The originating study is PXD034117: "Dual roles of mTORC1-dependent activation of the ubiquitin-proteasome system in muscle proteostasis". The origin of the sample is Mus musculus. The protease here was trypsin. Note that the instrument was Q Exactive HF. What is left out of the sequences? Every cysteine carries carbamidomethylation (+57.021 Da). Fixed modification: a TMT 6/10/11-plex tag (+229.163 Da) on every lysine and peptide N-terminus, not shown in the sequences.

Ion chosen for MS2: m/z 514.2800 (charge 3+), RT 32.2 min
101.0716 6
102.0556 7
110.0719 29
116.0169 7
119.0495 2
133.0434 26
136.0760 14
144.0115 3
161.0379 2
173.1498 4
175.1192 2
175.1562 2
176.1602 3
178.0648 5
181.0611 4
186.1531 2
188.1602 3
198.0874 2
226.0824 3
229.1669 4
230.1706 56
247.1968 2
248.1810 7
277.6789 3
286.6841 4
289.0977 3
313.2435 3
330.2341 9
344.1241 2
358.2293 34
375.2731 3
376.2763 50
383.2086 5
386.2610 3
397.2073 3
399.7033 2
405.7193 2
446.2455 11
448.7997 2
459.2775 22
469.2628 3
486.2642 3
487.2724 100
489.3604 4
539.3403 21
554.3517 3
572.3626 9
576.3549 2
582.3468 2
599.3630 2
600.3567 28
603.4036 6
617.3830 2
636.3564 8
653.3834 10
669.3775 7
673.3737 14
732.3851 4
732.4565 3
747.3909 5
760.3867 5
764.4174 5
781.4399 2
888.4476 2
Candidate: QEICQNYK [confident, 99%]
Modifications: only the fixed ones | Error: +3.9 ppm | Explained intensity: 70% | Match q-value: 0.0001 | Stretches of unproven order: none
Peak labels:
mz,ion
101.0716,Q immonium
102.0556,E immonium
133.0434,C(cam) immonium
136.0760,Y immonium
230.1706,intact tag
289.0977,internal CQ
330.2341,a1
358.2293,b1
376.2763,y1
459.2775,a2
469.2628,b2-H2O
487.2724,b2
539.3403,y2
572.3626,a3
582.3468,b3-H2O
600.3567,b3
636.3564,y3-NH3
653.3834,y3
760.3867,b4
764.4174,y4-NH3
781.4399,y4
888.4476,b5